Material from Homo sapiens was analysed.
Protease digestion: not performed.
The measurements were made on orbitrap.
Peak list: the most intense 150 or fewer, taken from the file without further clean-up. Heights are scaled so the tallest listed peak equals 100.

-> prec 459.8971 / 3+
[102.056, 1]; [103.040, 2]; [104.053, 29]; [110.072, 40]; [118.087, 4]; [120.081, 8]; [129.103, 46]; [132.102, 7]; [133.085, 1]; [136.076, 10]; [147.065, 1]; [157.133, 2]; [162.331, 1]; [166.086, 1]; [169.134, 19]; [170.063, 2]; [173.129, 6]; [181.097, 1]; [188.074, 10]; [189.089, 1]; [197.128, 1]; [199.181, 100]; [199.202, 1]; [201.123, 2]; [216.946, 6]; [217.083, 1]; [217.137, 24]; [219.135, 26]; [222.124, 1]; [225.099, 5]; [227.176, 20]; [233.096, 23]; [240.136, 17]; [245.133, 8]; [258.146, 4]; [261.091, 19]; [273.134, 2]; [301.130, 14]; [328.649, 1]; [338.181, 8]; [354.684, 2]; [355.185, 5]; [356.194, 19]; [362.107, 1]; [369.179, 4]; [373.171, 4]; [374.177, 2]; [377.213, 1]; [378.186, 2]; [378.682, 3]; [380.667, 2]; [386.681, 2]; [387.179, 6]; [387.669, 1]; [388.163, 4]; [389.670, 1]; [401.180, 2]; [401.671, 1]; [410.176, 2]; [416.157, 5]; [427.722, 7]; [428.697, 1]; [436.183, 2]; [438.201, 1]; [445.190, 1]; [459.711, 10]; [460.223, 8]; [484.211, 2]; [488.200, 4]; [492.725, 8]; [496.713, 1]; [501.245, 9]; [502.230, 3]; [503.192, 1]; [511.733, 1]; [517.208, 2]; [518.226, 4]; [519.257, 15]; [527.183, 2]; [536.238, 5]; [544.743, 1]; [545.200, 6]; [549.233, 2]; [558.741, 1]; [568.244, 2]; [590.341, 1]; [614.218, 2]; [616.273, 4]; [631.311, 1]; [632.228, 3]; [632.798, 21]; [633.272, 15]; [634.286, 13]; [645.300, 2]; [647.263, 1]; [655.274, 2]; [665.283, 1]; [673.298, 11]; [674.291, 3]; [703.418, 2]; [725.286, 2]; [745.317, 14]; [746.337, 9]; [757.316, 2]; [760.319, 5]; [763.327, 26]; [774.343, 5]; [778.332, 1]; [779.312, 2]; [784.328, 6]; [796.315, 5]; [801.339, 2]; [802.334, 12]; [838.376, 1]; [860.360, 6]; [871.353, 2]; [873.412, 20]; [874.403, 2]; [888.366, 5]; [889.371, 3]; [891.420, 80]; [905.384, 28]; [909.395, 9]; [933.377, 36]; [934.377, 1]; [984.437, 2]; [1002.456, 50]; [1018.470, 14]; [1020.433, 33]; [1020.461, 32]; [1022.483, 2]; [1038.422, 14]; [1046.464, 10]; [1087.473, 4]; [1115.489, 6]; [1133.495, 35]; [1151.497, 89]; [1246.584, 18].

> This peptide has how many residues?
Residue count: 11.

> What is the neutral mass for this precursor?
Neutral mass = 3 × (m/z − 1.00728) = 1376.669 Da.

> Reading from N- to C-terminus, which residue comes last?
L/I = leucine or isoleucine.

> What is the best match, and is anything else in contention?
LLMEKEDYHSL
ID confidence: 99%
Not ruled out: none found

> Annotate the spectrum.
199.181 [a2], 1151.497 [y9], 891.420 [y7], 1002.456 [y8-H2O], 110.072 [immonium H], 1133.495 [y9-H2O], 1020.461 [y8], 104.053 [immonium M], 763.327 [y6], 219.135 [y2], 217.137 [LM-CO internal], 233.096 [ME-CO internal], 632.798 [y10++], 227.176 [b2], 873.412 [y7-H2O], 261.091 [ME internal], 356.194 [y3], 1246.584 [b10], 240.136 [EK-H2O internal], 519.257 [y4], 301.130 [YH internal], 745.317 [y6-H2O], 634.286 [y5], 136.076 [immonium Y], 501.245 [y4-H2O], 245.133 [LM internal], 338.181 [y3-H2O], 132.102 [y1], 545.200 [EDYH internal], 416.157 [DYH internal], 225.099 [HS internal], 536.238 [KEDY internal], 373.171 [KED internal], 616.273 [y5-H2O], 518.226 [MEKE internal], 388.163 [YHS internal], 258.146 [EK internal], 502.230 [y8-NH3++], 374.177 [LME internal], 201.123 [y2-H2O], 874.403 [y7-NH3], 1022.483 [b8], 273.134 [YH-CO internal], 102.056 [immonium E], 503.192 [DYHS internal]

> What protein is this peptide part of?
Tyrosinase (TYR, P14679), residues 514 to 524.

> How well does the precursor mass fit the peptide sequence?
A theoretical m/z of 459.8955 puts the error at +3.5 ppm.

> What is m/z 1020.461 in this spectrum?
The annotation at m/z 1020.461 is y8, which stands for the last 8 residues (EKEDYHSL), charge 1+.